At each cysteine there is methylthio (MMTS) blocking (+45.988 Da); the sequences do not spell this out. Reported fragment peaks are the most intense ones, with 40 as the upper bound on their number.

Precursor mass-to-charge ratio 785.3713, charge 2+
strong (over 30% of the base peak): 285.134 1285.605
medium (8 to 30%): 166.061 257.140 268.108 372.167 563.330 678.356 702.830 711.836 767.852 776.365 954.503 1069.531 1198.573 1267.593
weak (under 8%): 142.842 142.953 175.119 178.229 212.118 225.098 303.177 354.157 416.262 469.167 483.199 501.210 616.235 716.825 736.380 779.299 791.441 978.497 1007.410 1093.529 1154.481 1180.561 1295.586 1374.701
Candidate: FHSEDYIDFLQR
Match probability: 0.99
PTMs: none | Precursor mass error: +1.3 ppm | Intensity explained: 85% | Bond coverage: 11 of 11 | Measured neutral mass: 1568.728 Da
Identified fragments: y1 175.119, y2 303.177, y3 416.262, y4 563.330, y5 678.356, y6 791.441, y7 954.503, y8 1069.531, y9 1198.573, y10 1285.605, y11++ 711.836, b2 285.134, b3 372.167, b4 501.210, b5 616.235, b6 779.299, b8 1007.410, b9 1154.481, y9-H2O 1180.561, y10-H2O 1267.593, y11-H2O++ 702.830, b3-H2O 354.157, b4-H2O 483.199, a2 257.140, precursor-H2O++ 776.365, int(HS) 225.098, int(HSED) 469.167

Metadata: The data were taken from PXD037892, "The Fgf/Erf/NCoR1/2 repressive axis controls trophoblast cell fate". Organism(s): Mus musculus. Enzyme: trypsin. Peptides were fragmented with HCD.